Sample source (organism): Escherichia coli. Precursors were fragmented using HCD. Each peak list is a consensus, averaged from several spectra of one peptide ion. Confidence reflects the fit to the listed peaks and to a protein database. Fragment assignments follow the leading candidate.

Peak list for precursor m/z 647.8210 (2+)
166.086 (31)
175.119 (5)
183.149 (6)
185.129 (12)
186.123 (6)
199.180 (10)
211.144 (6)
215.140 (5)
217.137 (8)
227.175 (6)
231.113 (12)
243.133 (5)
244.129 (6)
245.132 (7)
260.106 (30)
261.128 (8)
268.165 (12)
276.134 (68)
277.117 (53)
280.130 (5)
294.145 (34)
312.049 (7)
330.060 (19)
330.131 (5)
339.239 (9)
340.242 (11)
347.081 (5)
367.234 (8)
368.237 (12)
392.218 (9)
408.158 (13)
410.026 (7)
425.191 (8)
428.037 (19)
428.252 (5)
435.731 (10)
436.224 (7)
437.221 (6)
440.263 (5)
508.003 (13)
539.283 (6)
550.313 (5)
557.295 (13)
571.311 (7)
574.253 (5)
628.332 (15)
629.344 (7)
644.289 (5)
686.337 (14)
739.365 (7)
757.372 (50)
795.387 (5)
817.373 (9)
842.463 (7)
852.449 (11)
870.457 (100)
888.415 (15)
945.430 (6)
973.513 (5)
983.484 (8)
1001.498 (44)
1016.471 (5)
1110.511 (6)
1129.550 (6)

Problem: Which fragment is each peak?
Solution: y1 = 166.086; b2 = 185.129; internal EL-CO = 215.140; internal LM-CO = 217.137; internal EL = 243.133; internal DK = 244.129; internal LM = 245.132; internal MQ = 260.106; y2-H2O = 276.134; y2-NH3 = 277.117; y2 = 294.145; internal EAE = 330.131; y3-NH3 = 408.158; y3 = 425.191; b4 = 428.252; b8++ = 435.731; b5-H2O = 539.283; b5 = 557.295; b6 = 628.332; b6 13C = 629.344; b7-H2O = 739.365; b7 = 757.372; a8 = 842.463; b8-H2O = 852.449; b8 = 870.457; a9 = 973.513; b9-H2O = 983.484; b9 = 1001.498; y9 = 1110.511; b10 = 1129.550

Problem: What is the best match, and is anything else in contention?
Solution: LADKEAELMQF - very strong

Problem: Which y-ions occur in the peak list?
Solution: y1, y2, y3 and y9.

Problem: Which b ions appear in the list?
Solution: b2, b4, b5, b6, b7, b8, b9 and b10.

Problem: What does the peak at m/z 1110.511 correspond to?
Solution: m/z 1110.511, ion y9, the last 9 residues (DKEAELMQF), charge 1+.

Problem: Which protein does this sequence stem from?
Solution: Ribosome-recycling factor (frr, P0A805), residues 175 to 185.